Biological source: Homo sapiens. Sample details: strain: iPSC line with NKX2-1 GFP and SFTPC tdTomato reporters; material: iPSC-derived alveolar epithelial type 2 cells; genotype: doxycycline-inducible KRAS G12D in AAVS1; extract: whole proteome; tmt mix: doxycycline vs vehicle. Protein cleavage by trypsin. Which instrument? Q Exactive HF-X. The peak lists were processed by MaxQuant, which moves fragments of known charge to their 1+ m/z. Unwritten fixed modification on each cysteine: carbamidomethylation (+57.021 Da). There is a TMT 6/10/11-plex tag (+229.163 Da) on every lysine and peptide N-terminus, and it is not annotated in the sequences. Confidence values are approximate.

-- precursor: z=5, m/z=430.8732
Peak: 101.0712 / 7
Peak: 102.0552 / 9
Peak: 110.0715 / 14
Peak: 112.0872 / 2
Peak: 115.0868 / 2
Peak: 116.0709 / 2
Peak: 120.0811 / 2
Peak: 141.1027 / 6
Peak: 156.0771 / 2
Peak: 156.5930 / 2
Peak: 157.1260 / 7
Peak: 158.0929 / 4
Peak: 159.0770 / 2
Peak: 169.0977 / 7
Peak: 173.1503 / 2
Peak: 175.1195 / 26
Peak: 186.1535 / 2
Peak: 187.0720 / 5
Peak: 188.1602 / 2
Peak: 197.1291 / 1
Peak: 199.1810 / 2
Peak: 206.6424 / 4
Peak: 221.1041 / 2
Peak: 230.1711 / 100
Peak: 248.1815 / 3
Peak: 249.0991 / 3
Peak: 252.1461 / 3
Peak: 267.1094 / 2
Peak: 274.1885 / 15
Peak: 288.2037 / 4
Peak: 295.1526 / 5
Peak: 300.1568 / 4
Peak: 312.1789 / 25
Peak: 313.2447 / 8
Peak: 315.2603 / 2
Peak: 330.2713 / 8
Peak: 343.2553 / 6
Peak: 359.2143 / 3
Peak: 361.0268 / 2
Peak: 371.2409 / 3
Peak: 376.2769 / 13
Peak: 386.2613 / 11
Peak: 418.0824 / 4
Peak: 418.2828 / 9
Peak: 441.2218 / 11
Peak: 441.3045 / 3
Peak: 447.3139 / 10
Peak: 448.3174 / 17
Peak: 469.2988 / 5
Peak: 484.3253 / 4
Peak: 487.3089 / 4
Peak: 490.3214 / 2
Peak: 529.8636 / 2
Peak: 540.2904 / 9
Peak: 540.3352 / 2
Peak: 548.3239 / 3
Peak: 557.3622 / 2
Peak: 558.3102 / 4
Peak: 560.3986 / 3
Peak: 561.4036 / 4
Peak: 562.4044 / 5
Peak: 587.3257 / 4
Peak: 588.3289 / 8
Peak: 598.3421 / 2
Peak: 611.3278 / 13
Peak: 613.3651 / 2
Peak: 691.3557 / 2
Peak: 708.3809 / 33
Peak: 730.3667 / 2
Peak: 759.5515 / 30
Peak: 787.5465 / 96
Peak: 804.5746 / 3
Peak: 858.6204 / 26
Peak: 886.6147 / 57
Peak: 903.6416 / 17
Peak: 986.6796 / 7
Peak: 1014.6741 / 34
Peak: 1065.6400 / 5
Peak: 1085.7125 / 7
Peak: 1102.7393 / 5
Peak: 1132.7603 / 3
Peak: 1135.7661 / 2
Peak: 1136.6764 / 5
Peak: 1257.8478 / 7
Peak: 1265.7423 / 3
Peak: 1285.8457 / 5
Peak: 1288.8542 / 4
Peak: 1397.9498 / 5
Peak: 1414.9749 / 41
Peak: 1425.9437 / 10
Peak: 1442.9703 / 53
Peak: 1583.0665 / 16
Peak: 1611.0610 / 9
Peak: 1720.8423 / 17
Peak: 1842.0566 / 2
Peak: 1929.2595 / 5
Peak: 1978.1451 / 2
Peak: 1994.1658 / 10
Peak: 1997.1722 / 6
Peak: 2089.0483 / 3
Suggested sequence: ISKVQAKPAVEHR
Estimated probability: 99%
Elemental formula: C88[13C]12H171N24[15N]3O24
Calculated mass: 2149.3304 Da
Error: -0.4 ppm
Order taken from the database: S2-K3
What each peak is: 175.12 is y1; 312.18 is y2; 156.59 is y2++; 441.22 is y3; 540.29 is y4; 611.33 is y5; 708.38 is y6; 1065.64 is y7; 1136.68 is y8; 343.26 is b1; 787.55 is b3; 886.61 is b4; 1014.67 is b5; 1085.71 is b6; 1442.97 is b7; 1611.06 is b9; 158.09 is y1-NH3; 295.15 is y2-NH3; 691.36 is y6-NH3; 1425.94 is b7-NH3; 315.26 is a1; 759.55 is a3; 858.62 is a4; 986.68 is a5; 1414.97 is a7; 1583.07 is a9; 141.10 is internal PA-CO; 169.10 is internal PA; 249.10 is internal EH-H2O; 267.11 is internal EH; 300.16 is internal AVE; 557.36 is internal QAK; 101.07 is imm(Q); 102.06 is imm(E); 110.07 is imm(H); 112.09 is imm(R-NH3); 230.17 is cleaved tag